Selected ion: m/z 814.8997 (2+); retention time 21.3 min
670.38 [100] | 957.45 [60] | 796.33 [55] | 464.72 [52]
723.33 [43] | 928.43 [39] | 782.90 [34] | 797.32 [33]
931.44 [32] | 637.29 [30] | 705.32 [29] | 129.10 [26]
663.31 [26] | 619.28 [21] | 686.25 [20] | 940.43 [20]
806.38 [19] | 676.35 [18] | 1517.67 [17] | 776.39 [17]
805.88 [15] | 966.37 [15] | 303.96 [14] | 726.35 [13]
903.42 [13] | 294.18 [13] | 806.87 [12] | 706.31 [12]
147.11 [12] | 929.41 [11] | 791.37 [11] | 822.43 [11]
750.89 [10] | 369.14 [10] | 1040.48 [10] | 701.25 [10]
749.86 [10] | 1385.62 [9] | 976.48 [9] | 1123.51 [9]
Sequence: LTGAVM[Oxidation]HYGNM[Oxidation]KFK, probability 90%
PTMs: oxidation on M6 and oxidation on M11; Precursor error: -0.1 ppm; Backbone bonds with an ion: 4 of 13; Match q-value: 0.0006; Precursor neutral mass: 1627.785 Da; Order taken from the database: L1-M6, Y8-K12
Annotated peaks: 147.11 = y1 | 294.18 = y2 | 903.42 = y7 | 1040.48 = y8 | 726.35 = b7 | 723.33 = y6-NH3 | 976.48 = y8-CH4SO | 1123.51 = y9-CH4SO | 928.43 = b9-H2O | 464.72 = b9-H2O++ | 805.88 = p-H2O++ | 806.38 = p-NH3++

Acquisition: Sampled organism(s): Mus musculus. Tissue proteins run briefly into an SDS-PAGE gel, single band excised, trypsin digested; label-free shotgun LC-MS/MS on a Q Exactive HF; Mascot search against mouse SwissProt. Digestion enzyme: trypsin. Acquired on Q Exactive HF with HCD.